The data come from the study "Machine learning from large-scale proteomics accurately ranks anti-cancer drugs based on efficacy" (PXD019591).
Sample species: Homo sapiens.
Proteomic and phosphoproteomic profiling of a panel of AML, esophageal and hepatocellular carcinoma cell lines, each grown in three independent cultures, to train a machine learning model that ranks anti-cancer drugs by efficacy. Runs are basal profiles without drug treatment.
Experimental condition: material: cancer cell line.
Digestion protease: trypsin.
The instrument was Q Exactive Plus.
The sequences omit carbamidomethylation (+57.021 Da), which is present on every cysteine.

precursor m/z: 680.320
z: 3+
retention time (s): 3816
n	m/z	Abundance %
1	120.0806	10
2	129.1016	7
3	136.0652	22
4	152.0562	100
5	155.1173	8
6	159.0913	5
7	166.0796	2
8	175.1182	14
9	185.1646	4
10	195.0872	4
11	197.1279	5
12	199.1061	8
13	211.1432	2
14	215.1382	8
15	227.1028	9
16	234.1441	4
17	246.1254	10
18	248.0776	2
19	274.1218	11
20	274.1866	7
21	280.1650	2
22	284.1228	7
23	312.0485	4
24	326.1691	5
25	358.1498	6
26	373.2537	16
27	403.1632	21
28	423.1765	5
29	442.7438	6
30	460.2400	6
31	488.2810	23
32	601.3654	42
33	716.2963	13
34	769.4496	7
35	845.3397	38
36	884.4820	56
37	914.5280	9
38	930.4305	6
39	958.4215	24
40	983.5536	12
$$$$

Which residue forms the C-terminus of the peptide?
Arginine, written R.

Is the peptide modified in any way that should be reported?
Yes, phosphorylation on S12.

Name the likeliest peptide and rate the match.
GHYTEGAELVDS(ph)VLDVVR
Posterior probability: 0.99
Could also be: none

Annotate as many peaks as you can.
175.1182 (y1) | 274.1866 (y2) | 373.2537 (y3) | 488.2810 (y4) | 601.3654 (y5) | 195.0872 (b2) | 358.1498 (b3) | 716.2963 (b7) | 845.3397 (b8) | 423.1765 (b8^2+) | 958.4215 (b9) | 769.4496 (y7-98) | 884.4820 (y8-98) | 442.7438 (y8-98^2+) | 983.5536 (y9-98) | 930.4305 (a9)

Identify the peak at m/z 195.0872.
It is b2 at m/z 195.0872: the first 2 residues (GH), charge 1+.

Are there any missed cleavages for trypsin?
None were missed.